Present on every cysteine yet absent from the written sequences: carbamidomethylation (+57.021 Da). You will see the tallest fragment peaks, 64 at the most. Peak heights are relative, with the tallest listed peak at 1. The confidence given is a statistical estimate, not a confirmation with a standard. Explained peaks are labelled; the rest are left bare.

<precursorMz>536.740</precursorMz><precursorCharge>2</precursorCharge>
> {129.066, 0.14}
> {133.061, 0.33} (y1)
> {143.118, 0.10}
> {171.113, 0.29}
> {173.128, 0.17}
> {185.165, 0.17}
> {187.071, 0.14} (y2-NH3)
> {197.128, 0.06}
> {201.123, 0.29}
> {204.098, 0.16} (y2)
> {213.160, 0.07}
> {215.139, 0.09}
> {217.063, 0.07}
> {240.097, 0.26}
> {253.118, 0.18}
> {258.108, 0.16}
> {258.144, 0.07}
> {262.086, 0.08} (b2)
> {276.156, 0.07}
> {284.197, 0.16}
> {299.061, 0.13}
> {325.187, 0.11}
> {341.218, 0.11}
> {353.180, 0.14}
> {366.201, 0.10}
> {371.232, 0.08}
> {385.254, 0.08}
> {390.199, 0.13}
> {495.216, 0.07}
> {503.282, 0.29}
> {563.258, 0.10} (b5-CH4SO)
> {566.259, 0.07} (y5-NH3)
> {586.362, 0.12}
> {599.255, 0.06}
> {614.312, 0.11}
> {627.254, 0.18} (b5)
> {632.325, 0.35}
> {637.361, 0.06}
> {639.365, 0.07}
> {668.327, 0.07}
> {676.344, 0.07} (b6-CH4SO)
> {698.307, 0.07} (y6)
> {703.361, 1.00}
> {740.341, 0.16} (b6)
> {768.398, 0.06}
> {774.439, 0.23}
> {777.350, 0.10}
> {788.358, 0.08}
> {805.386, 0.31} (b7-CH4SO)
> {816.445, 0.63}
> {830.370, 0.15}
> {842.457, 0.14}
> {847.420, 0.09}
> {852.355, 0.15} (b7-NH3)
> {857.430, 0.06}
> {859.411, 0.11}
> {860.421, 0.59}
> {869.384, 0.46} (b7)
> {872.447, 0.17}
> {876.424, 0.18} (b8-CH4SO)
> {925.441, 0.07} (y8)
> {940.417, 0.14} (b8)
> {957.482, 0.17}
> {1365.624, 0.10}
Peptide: M[Oxidation]NLDHLEAN
How sure: 0.99
Other contenders: -
PTMs: oxidation on M1 | Elemental formula: C43H69N13O17S | Calculated monoisotopic mass: 1071.4655 Da | Bonds covered: 7 of 8 | Protein: Triosephosphate isomerase (tpiA, A0A6N2TMB3) | Location: 13-21 | Taxon: Schaalia odontolytica | Observed mass: 1071.465 Da | Residues the ladder does not order: D4-H5

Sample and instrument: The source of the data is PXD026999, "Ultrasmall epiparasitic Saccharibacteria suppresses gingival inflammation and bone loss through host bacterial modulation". The sample comes from Schaalia odontolytica. Conditions of this sample: material: cell wall; medium: brain heart infusion (BHI) broth; time: 24 h growth; extract: mutanolysin-released cell wall proteins. Cleaved with trypsin. The instrument used was Orbitrap Fusion.